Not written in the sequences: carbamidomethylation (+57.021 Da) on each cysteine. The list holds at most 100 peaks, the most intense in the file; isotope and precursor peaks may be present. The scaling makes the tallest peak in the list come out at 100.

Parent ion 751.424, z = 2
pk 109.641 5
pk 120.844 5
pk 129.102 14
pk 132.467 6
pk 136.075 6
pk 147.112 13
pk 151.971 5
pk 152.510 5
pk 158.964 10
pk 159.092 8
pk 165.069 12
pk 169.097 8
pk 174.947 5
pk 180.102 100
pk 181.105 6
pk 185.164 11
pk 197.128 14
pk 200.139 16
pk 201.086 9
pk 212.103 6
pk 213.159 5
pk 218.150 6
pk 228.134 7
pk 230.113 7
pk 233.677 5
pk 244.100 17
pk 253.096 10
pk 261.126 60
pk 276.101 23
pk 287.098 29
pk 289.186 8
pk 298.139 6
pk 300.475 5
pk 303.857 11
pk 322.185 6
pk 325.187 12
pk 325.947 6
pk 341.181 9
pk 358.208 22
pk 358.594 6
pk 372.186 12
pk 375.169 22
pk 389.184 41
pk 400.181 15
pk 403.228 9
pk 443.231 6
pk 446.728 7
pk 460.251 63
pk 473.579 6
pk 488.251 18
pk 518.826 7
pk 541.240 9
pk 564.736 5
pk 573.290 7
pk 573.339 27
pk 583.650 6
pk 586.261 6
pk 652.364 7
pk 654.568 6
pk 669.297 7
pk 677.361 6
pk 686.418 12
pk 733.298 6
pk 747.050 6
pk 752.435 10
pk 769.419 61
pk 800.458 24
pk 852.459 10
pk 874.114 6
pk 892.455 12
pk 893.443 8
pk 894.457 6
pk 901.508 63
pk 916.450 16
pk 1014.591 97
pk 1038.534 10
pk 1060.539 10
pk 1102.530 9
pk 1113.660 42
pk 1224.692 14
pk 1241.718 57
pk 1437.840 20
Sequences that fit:
* IM[Oxidation]QVLTNIIGNAAK [near certain, 99%]
Modifications: oxidation on M2; Chemical formula: C65H116N18O20S; Calculated monoisotopic mass: 1500.8334 Da; Explained intensity: 51%; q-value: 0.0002; Protein match: histidine kinase (NVIE_005590, A0A060HDF3); Protein positions: 448-461; Taxon: Nitrososphaera viennensis; Order not shown by the fragments: I1-M2
Peak identities: y1 = 147.112; y2 = 218.150; y3 = 289.186; y4 = 403.228; y5 = 460.251; y6 = 573.339; y7 = 686.418; y8 = 800.458; y9 = 901.508; y10 = 1014.591; y11 = 1113.660; y12 = 1241.718; b2 = 261.126; b3 = 389.184; b4 = 488.251; y1-H2O = 129.102; y2-H2O = 200.139; y12-NH3 = 1224.692; b2-CH4SO = 197.128; b3-CH4SO = 325.187; VL-CO internal = 185.164; VL internal = 213.159; QV internal = 228.134; M[Oxidation]Q internal = 276.101; M[Oxidation]QV internal = 375.169

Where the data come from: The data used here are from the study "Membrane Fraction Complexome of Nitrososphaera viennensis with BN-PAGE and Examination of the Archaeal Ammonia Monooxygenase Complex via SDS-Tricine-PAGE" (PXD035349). Sample organism: Nitrososphaera viennensis EN76. Proteins were cut into peptides with trypsin. The mass spectrometer was Q Exactive HF. Multiply charged fragments may be listed at their singly charged m/z, since the data were charge-deconvoluted.